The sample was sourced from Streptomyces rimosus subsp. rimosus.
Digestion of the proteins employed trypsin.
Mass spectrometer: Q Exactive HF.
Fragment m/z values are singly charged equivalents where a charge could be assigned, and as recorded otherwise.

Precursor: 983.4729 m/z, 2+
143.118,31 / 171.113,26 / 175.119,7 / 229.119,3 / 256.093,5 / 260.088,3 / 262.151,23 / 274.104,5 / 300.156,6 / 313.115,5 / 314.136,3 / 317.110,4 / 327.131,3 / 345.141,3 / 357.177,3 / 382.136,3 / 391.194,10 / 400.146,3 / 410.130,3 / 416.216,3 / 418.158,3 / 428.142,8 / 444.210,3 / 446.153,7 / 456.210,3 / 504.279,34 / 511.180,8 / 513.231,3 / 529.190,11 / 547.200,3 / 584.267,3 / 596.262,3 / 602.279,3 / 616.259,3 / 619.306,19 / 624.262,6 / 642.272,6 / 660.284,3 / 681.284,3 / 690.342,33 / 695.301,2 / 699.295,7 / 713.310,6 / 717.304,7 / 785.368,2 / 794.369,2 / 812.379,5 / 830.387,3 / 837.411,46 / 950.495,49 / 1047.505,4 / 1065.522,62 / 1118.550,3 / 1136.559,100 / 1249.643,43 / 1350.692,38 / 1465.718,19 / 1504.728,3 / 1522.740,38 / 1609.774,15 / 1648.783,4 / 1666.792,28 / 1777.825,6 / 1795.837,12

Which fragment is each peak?
175.119 (y1 +R), 262.151 (y2 +S), 391.194 (y3 +E), 504.279 (y4 +L), 619.306 (y5 +D), 690.342 (y6 +A), 837.411 (y7 +F), 950.495 (y8 +L), 1065.522 (y9 +D), 1136.559 (y10 +A), 1249.643 (y11 +L), 1350.692 (y12 +T), 1465.718 (y13 +D), 1522.740 (y14 +G), 1609.774 (y15 +S), 1666.792 (y16 +G), 1795.837 (y17 +E), 171.113 (b2 +AV), 300.156 (b3 +E), 357.177 (b4 +G), 444.210 (b5 +S), 616.259 (b7 +GD), 717.304 (b8 +T), 830.387 (b9 +L), 602.279 (y5-NH3), 1047.505 (y9-H2O), 1118.550 (y10-H2O), 1504.728 (y14-H2O), 1648.783 (y16-H2O), 1777.825 (y17-H2O), 699.295 (b8-H2O), 812.379 (b9-H2O), 143.118 (a2), 416.216 (a5), 229.119 (internal-VE), 256.093 (internal-EGS-H2O), 260.088 (internal-SGD), 274.104 (internal-EGS), 317.110 (internal-GSGD)

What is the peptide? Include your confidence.
AVEGSGDTLADLFADLESR (confident)

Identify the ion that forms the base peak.
For m/z 1136.559, the assignment is y10: the last 10 residues (ADLFADLESR), charge 1+.

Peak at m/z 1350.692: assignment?
Peak m/z 1350.692 -> y12: the last 12 residues (TLADLFADLESR), charge 1+.